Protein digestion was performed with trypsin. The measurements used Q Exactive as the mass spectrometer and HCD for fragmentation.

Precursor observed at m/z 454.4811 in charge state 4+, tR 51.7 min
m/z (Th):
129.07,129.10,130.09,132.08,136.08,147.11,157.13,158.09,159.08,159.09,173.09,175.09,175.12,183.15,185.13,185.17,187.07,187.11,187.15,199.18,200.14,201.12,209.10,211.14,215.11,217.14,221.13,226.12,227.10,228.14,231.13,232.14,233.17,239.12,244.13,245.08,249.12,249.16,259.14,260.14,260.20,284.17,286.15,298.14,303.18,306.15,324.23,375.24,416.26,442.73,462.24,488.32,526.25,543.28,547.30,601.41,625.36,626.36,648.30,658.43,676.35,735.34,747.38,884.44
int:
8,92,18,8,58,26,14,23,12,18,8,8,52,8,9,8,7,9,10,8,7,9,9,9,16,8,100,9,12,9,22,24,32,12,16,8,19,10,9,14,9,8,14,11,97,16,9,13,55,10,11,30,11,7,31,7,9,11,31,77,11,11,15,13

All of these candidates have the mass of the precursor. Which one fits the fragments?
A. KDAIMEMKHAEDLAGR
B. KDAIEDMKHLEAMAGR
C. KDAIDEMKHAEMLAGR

Answer C: KDAIDEMKHAEMLAGR. Ion matches (b and y): 5 for A, 7 for B and 11 for C.

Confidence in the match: 0.99
Peaks accounted for:
303.18,y3
416.26,y4
175.12,y1
547.30,y5
232.14,y2
158.09,y1-NH3
215.11,y2-NH3
244.13,b2
747.38,y7
286.15,y3-NH3
884.44,y8
227.10,b2-NH3
298.14,b3-NH3
676.35,y6
526.25,b5-NH3
442.73,y8++
226.12,b2-H2O
543.28,b5